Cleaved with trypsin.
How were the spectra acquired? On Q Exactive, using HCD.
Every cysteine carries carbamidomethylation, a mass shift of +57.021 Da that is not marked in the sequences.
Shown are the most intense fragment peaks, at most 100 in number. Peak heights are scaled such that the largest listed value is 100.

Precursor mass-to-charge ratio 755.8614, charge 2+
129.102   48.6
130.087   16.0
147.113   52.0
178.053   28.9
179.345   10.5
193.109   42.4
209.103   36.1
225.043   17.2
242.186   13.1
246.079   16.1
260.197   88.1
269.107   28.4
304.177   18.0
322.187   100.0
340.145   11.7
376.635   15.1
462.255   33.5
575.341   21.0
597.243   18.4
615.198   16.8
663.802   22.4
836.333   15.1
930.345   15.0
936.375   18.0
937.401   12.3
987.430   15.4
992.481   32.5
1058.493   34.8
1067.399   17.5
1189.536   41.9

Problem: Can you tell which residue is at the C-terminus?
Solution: Lysine (K).

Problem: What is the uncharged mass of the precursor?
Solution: Take the m/z, subtract 1.00728, multiply what remains by 2, and you get 1509.708 Da.

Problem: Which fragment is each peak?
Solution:
129.102 y1-18
130.087 y1-17
147.113 y1
209.103 AH internal
242.186 y2-18
260.197 y2
269.107 HM internal
304.177 b3-18
322.187 b3
340.145 AHM internal
462.255 y4
575.341 y5
663.802 y11^2+
936.375 b8
1058.493 y9
1189.536 y10

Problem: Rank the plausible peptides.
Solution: IAHMADCHISDIK (very strong)

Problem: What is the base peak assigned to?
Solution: You are looking at b3 at m/z 322.187, which corresponds to the first 3 residues (IAH), charge 1+.

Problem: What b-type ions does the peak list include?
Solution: b3 and b8.

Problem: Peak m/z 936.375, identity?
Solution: Identity of m/z 936.375: b8 - the first 8 residues (IAHMADCH), charge 1+.